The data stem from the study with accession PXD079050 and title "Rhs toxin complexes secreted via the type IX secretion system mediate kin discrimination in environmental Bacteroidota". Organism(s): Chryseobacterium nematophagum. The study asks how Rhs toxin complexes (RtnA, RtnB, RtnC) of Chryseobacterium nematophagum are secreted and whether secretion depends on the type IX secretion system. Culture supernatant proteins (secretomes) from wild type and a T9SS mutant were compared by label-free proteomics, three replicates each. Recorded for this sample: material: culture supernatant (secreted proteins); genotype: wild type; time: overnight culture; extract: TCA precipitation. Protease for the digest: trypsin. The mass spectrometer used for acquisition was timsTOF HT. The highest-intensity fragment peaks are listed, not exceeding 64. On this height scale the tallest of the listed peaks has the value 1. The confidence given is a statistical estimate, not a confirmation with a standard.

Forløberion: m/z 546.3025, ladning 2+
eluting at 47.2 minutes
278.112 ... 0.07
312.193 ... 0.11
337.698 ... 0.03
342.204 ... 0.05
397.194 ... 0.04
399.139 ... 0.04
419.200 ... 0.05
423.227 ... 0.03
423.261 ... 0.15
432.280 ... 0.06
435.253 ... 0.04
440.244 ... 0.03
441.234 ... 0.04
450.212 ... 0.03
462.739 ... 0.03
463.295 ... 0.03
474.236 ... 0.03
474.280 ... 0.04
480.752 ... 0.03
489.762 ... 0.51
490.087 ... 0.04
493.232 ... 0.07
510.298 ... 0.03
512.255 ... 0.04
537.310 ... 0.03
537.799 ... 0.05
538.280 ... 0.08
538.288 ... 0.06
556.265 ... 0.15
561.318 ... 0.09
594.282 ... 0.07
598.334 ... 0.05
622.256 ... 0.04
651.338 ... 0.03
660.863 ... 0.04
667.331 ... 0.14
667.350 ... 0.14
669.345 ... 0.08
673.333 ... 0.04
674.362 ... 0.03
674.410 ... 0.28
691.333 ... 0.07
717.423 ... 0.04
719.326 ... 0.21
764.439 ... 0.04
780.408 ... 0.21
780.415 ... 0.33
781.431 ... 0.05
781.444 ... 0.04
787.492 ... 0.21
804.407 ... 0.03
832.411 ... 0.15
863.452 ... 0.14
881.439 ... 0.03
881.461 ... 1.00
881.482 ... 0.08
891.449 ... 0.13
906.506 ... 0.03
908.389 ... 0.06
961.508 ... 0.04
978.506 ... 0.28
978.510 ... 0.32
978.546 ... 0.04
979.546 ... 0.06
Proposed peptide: LPTLEDYLK (firm)
Modifications: none
Precursor mass error: -0.5 ppm
Intensity explained: 52%
Neutral mass: 1090.590 Da
Order taken from the database: L8-K9
Assigned peaks: b3 at 312.193 | y3 at 423.261 | y7^2 at 441.234 | y8-H2O^2 at 480.752 | y8^2 at 489.762 | y4 at 538.288 | int PTLED at 556.265 | b6-H2O at 651.338 | y5 at 667.331 | b6 at 669.345 | int PTLEDY at 719.326 | y6 at 780.415 | b7 at 832.411 | y7-H2O at 863.452 | y7 at 881.461 | y8 at 978.510